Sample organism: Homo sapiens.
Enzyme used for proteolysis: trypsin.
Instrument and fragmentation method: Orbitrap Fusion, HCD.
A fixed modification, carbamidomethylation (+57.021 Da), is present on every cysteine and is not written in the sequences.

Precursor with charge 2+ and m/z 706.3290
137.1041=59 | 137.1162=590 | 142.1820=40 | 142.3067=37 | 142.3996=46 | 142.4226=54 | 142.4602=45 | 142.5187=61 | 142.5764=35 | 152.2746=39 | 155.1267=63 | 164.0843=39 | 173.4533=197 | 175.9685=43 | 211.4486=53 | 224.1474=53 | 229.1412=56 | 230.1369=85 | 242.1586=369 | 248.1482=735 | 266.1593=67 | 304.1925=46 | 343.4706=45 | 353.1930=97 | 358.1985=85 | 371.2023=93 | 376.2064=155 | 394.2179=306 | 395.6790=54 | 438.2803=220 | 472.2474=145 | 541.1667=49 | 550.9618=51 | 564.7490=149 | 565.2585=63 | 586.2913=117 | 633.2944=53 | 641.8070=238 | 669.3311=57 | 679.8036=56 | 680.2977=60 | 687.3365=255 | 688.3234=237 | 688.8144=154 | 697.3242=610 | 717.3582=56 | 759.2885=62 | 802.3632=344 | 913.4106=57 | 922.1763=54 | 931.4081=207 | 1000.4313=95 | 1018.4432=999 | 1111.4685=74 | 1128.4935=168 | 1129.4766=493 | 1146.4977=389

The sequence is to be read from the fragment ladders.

Precursor m/z = 706.3290, charge = 2+, neutral mass = 1410.643 Da.

y series, read from the C-terminus, beginning at water plus a proton (19.018):
y1 155.1267: +136.1089 = K(+8.01)
y2 242.1586: +87.0319 = S
y3 371.2023: +129.0437 = E
y4 472.2474: +101.0451 = T
y5 586.2913: +114.0439 = N
y6 687.3365: +101.0452 = T
y7 802.3632: +115.0267 = D
y8 931.4081: +129.0449 = E
y9 1018.4432: +87.0351 = S
y10 1146.4977: +128.0545 = Q
Gap from the last y ion to MH+: 265.15 = possibly H + K (order not shown)

With a proton (1.007) as the starting point, the b ladder from the N-terminus reads:
b2 266.1593: +265.1520 = possibly H + K (order not shown)
b3 394.2179: +128.0586 = Q

So far the sequence reads [265.1520]QSEDTNTESK(+8.01), with masses in place of the unread parts.

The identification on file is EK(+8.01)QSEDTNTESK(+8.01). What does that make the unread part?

The gap of 265.1520 is EK(+8.01), calculated 265.152.
Its calculated mass is 1410.645 Da, and the precursor gives 1410.643.

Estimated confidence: very strong, 99%
Ion assignments: y9 1018.4432; b2-18 248.1482; prec-18^2 697.3242; y1-18 137.1162; y10-17 1129.4766; y10 1146.4977; y2 242.1586; y7 802.3632; b3 394.2179; y6 687.3365; y11^2 641.8070; y8 931.4081; y10-18 1128.4935; b3-18 376.2064; y10-18^2 564.7490; y4 472.2474; y5 586.2913; y3-18 353.1930; y9-18 1000.4313; y3 371.2023; b2 266.1593; y1 155.1267; y8-18 913.4106; y6-18 669.3311; y2-18 224.1474; y11-17^2 633.2944